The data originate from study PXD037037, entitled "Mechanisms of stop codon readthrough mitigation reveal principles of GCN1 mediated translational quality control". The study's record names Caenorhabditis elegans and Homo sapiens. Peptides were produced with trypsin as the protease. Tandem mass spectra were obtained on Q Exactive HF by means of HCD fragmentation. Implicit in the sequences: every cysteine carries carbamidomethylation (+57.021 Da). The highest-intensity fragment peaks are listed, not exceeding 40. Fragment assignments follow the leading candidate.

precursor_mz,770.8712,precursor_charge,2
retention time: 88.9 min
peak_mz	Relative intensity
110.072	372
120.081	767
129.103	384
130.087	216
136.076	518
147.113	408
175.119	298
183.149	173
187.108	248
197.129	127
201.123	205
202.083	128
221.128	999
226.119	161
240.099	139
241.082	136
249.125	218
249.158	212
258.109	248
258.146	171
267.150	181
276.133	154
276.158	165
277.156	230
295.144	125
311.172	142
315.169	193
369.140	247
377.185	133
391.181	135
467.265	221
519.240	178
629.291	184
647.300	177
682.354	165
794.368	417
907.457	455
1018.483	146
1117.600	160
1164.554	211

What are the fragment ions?
147.113 [y1] | 276.158 [y2] | 391.181 [y3] | 519.240 [y4] | 647.300 [y5] | 794.368 [y6] | 907.457 [y7] | 1164.554 [y9] | 249.125 [b2] | 377.185 [b3] | 129.103 [y1-H2O] | 130.087 [y1-NH3] | 258.146 [y2-H2O] | 629.291 [y5-H2O] | 1018.483 [y8-NH3] | 221.128 [a2] | 240.099 [int QE-H2O] | 258.109 [int QE] | 276.133 [int FQ] | 120.081 [immonium F]

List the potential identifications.
TFQEQLFQQDEK (0.99)

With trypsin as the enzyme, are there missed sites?
Missed sites: 0.